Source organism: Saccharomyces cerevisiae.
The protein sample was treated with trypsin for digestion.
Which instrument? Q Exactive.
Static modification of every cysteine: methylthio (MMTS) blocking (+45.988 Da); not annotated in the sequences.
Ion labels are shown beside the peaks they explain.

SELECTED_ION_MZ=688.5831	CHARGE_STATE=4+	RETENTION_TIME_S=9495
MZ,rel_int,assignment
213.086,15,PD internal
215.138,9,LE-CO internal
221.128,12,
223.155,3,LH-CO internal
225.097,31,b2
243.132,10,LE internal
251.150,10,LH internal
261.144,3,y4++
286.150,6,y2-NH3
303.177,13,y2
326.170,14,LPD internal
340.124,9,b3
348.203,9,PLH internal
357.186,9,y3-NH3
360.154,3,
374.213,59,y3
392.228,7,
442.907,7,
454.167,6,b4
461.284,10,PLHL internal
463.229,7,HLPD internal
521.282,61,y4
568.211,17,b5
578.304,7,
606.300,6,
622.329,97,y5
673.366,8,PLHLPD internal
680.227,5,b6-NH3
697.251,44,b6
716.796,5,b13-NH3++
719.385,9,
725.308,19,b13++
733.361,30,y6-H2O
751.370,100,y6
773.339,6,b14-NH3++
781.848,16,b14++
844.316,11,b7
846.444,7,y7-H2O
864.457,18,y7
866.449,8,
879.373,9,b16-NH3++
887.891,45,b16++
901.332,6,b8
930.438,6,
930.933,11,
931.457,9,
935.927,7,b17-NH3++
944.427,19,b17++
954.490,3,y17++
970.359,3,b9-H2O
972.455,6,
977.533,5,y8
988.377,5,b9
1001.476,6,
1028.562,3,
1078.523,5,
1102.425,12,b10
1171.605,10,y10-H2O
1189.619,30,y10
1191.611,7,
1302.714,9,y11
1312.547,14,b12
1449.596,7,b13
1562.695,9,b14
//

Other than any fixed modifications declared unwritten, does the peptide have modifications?
No.

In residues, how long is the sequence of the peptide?
It has 24 residues.

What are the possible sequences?
#1 SHDNNEFGSNPLHLPDILETFAQR - 0.99